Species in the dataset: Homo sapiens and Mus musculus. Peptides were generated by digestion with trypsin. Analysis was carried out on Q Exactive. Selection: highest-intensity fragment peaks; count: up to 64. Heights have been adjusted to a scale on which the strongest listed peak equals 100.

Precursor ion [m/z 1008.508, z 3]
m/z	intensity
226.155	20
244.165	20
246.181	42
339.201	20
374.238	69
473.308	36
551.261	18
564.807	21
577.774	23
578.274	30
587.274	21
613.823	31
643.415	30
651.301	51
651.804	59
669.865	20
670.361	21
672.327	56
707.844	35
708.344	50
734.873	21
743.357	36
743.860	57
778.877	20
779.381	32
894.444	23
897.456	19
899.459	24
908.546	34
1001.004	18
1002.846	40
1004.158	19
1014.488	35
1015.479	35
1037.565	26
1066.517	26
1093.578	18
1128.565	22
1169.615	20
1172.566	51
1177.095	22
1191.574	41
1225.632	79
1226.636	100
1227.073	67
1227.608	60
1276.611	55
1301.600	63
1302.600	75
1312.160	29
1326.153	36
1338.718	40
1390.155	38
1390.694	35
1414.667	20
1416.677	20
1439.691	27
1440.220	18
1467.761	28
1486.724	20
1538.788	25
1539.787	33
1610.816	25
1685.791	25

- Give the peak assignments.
  y2 (246.181) | y4 (374.238) | y5 (473.308) | b11^2 (551.261) | b12-H2O^2 (577.774) | b12-NH3^2 (578.274) | y7 (643.415) | b13^2 (651.301) | b13^2+i (651.804) | y13^2 (669.865) | y13^2+i (670.361) | b6 (672.327) | b14^2 (707.844) | b14^2+i (708.344) | b15^2 (743.357) | b15^2+i (743.860) | b16^2 (778.877) | b16^2+i (779.381) | b9 (899.459) | y9 (908.546) | precursor-NH3^3 (1002.846) | b10 (1014.488) | y10 (1037.565) | b12 (1172.566) | y12 (1225.632) | y12+i (1226.636) | b13 (1301.600) | b13+i (1302.600) | y13 (1338.718) | b14 (1414.667) | y14 (1467.761) | y15 (1538.788) | y15+i (1539.787) | b17 (1685.791)

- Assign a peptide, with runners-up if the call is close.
  RLEASDGGLDSAELAAELGMEHQAVVGAVK - 99%

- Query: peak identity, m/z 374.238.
  The peak at m/z 374.238 is y4: the last 4 residues (GAVK), charge 1+.

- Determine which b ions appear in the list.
  b6, b9, b10, b11, b12, b13, b14, b15, b16 and b17.